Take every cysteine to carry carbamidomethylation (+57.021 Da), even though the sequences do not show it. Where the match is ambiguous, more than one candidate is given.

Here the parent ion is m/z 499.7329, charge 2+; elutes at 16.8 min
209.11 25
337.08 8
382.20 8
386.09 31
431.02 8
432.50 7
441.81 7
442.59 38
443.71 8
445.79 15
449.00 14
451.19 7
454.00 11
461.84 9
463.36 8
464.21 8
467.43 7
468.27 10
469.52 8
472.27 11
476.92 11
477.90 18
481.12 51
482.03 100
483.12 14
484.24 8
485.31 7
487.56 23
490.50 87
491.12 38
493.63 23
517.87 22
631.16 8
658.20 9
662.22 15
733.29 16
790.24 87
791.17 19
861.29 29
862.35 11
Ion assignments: 449.00 is y4; 662.22 is y6; 733.29 is y7; 790.24 is y8; 861.29 is y9; 209.11 is b2; 337.08 is b4; 451.19 is b5; 431.02 is y4-H2O or y9++; 490.50 is precursor-H2O++; 791.17 is y8 isotope; 862.35 is y9 isotope
Leading candidate: HAGANVGCGR
Est. probability: 0.99
Mods: only the fixed ones
Calculated monoisotopic mass: 997.4512 Da
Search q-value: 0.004
From protein: Large ribosomal subunit protein bL27 (rpmA, P0A7M0)
Measured neutral mass: 997.451 Da
Specificity: one end was not made by the enzyme

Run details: The biological material was derived from Escherichia coli. The proteins underwent trypsin digestion. Tandem mass spectra were obtained by CID. Fragment m/z values are accurate only to about 0.5.